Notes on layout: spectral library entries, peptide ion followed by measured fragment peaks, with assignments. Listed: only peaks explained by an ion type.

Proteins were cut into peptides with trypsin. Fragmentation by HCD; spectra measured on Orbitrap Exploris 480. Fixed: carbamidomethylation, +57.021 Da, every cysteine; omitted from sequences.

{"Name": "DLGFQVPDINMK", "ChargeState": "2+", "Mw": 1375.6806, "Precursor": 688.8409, "mzs": [101.071, 120.081, 129.102, 130.086, 147.113, 201.123, 229.118, 261.126, 286.139, 326.171, 333.156, 343.159, 392.197, 405.215, 433.210, 440.214, 505.279, 561.264, 660.333, 680.334, 717.360, 816.428, 926.477, 927.461, 944.490, 1148.577], "intensities": [14, 30, 19, 6, 15, 51, 28, 53, 41, 6, 18, 4, 10, 8, 9, 7, 12, 5, 6, 9, 100, 33, 5, 18, 16, 14], "ion": ["imm(Q)", "imm(F)", "y1-18", "y1-17", "y1", "a2", "b2", "y2-17", "b3", "internal PDI", "internal GFQ", "internal DIN", "y3", "a4", "b4", "internal QVPD", "y4", "b5", "b6", "precursor-17^2", "y6", "y7", "y8-18", "y8-17", "y8", "y10"]}
Estimated probability: 0.90

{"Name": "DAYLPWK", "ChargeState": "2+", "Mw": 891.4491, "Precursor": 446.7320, "mzs": [129.102, 130.086, 136.076, 147.113, 159.076, 159.091, 169.061, 183.149, 187.071, 207.112, 211.144, 235.107, 249.159, 256.144, 277.154, 284.139, 316.164, 333.193, 350.134, 412.234, 430.245, 525.318, 543.329, 706.393], "intensities": [23, 9, 89, 22, 86, 6, 4, 3, 32, 5, 3, 4, 14, 13, 6, 29, 2, 16, 10, 4, 100, 3, 30, 33], "ion": ["y1-18", "y1-17", "imm(Y)", "y1", "a2", "imm(W)", "b2-18", "internal LP-28", "b2", "internal AY-28", "internal LP", "internal AY", "internal YL-28", "internal PW-28", "internal YL", "internal PW", "y2-17", "y2", "b3", "y3-18", "y3", "y4-18", "y4", "y5"]}
Estimated probability: 0.99

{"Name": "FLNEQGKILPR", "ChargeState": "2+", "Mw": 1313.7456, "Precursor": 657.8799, "mzs": [102.055, 120.081, 175.119, 233.165, 255.145, 261.159, 272.172, 375.202, 385.256, 409.208, 461.776, 470.781, 498.339, 504.243, 519.294, 527.804, 584.347, 626.439, 649.368, 683.458, 811.518, 930.512, 1037.581, 1043.594, 1054.602], "intensities": [11, 100, 15, 61, 6, 28, 42, 15, 28, 18, 6, 7, 23, 10, 13, 62, 28, 7, 14, 51, 40, 16, 17, 11, 64], "ion": ["imm(E)", "imm(F)", "y1", "a2", "y2-17", "b2", "y2", "b3", "y3", "b7^2", "y8-18^2", "y8^2", "y4", "b4", "y9-17^2", "y9^2", "y10^2", "y5", "precursor-17^2", "y6", "y7", "b8", "y9-17", "b9", "y9"]}
Estimated probability: 0.99

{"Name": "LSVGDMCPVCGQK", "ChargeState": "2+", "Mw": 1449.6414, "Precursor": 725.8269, "mzs": [101.071, 129.102, 130.086, 133.043, 147.113, 173.128, 183.113, 201.123, 282.182, 332.194, 492.223, 688.345, 848.374, 979.414, 1094.443, 1151.464, 1250.534, 1337.576], "intensities": [11, 66, 17, 25, 31, 23, 11, 42, 18, 14, 26, 93, 54, 37, 23, 100, 21, 14], "ion": ["imm(Q)", "y1-18", "y1-17", "imm(C(cam))", "y1", "a2", "b2-18", "b2", "b3-18", "y3", "y4", "y6", "y7", "y8", "y9", "y10", "y11", "y12"]}
Estimated probability: 0.99